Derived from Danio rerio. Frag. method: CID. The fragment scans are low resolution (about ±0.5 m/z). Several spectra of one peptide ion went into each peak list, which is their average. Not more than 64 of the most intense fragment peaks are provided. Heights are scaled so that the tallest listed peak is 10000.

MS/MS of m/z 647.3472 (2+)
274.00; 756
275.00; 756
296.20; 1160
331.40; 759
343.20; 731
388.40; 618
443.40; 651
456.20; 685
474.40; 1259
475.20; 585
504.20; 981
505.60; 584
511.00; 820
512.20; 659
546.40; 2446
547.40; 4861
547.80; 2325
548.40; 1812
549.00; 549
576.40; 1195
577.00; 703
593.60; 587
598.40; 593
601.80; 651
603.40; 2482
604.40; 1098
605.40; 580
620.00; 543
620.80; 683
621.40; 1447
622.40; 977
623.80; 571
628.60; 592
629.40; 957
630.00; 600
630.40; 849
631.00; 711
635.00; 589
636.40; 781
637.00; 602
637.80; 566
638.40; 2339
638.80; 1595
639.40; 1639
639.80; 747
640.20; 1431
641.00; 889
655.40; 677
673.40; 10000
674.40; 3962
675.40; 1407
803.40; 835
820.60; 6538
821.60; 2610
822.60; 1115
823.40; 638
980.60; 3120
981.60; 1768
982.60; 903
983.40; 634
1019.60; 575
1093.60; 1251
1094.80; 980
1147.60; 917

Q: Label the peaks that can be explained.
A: y6 673.40, y7 820.60, y9(2+) 547.40, y6 13C 674.40, y8 980.60, y7 13C 821.60, b5-H2O 603.40, precursor-H2O(2+) 638.40, y8 13C 981.60, b5 621.40, b4 474.40, y9 1093.60, y5 576.40, b3-H2O 296.20, b5-H2O 13C 604.40, b10 1147.60, b4-H2O 456.20, y6-H2O 655.40, y3 388.40, b9 1019.60

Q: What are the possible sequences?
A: VTLC(+57.02)FPSTLQK (0.99)